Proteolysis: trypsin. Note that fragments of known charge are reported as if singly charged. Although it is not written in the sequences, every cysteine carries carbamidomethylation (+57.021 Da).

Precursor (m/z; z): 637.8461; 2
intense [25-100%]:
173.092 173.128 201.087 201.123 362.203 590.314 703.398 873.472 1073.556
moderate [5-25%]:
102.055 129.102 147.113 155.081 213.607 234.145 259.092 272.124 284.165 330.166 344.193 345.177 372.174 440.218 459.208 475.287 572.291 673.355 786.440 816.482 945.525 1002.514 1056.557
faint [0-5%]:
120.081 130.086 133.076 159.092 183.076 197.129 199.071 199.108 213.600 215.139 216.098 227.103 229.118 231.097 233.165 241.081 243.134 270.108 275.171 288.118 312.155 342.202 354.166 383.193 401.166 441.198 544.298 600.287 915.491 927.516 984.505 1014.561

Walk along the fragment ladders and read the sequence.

For precursor m/z 637.8461 and charge 2+: neutral mass 1273.678 Da.

The y series goes from the C-terminus, and its starting value is water plus a proton (19.018):
y1 147.113: +128.095 = K
y2 275.171: +128.058 = Q
y3 362.203: +87.032 = S
y4 475.287: +113.084 = L/I
y5 590.314: +115.027 = D
y6 703.398: +113.084 = L/I
y7 816.482: +113.084 = L/I
y8 945.525: +129.043 = E
From the end of the y ladder to the whole peptide (MH+): 329.16 = a stretch of undetermined residues

Reading the b ions from the N-terminus, with a proton (1.007) as the start:
b2 201.123: +200.116 = a gap, perhaps L/I + S, or T + V
b3 330.166: +129.043 = E
b4 459.208: +129.042 = E
b5 572.291: +113.083 = L/I

What the steps support is [200.116 Da]EELLDLSQK; they leave the rest open. L is written for L/I.

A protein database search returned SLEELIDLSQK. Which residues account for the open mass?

200.116 Da is SL, whose residues add up to 200.116.
Peptide mass: 1273.677 Da (calculated).

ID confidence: 99%
Peak identities: 102.06 immonium E; 129.10 y1-H2O; 130.09 y1-NH3; 147.11 y1; 173.13 a2; 201.12 b2; 215.14 int LE-CO; 216.10 int SQ; 229.12 int ID; 231.10 int EE-CO; 241.08 int EE-H2O; 243.13 int LE; 259.09 int EE; 275.17 y2; 312.16 b3-H2O; 330.17 b3; 342.20 int LID; 344.19 y3-H2O; 345.18 y3-NH3; 354.17 int LEE-H2O; 362.20 y3; 372.17 int LEE; 441.20 b4-H2O; 459.21 b4; 475.29 y4; 544.30 a5; 572.29 b5; 590.31 y5; 703.40 y6; 816.48 y7; 927.52 y8-H2O; 945.53 y8; 1056.56 y9-H2O